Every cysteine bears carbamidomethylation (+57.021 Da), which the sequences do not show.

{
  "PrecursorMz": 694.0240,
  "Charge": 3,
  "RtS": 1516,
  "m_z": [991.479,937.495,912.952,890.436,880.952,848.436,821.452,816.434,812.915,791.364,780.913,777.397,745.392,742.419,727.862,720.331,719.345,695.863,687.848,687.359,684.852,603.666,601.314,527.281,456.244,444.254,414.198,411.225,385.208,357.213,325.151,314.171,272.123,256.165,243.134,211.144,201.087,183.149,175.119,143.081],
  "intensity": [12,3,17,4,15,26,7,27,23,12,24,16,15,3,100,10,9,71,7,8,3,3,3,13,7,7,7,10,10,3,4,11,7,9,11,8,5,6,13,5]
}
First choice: AALEAAVPVGM[+15.9949]TSHREPTAR (0.90)
Mods: oxidation on M11
Calculated mass: 2079.0531 Da
Cleavages seen: 8 of 19
Source protein: 3'-phosphate/5'-hydroxy nucleic acid ligase (FRAAL4283, Q0RHU8)
Taxon: Frankia alni
Stretches of unproven order: P8-E16, P17-A19
Peak annotations: 175.12: y1, 444.25: y4, 727.86: y13++, 777.40: y14++, 812.92: y15++, 848.44: y16++, 912.95: y17++, 143.08: b2, 256.17: b3, 385.21: b4, 456.24: b5, 527.28: b6, 695.86: y13-CH4SO++, 719.35: y13-NH3++, 745.39: y14-CH4SO++, 780.91: y15-CH4SO++, 816.43: y16-CH4SO++, 880.95: y17-CH4SO++, 357.21: a4, 201.09: int EA, 243.13: int LE, 272.12: int EAA, 314.17: int ALE
Likely also present: GEPITVAGDGSQTR [z=2] - 720.33: y7, 791.36: y8, 890.44: y9, 991.48: y10

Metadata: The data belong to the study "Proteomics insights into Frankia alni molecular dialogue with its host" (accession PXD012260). Biological source: Frankia alni ACN14a. Conditions of this sample: strain: ACN14a. The protein sample was treated with trypsin for digestion. The peptides were measured on Q Exactive.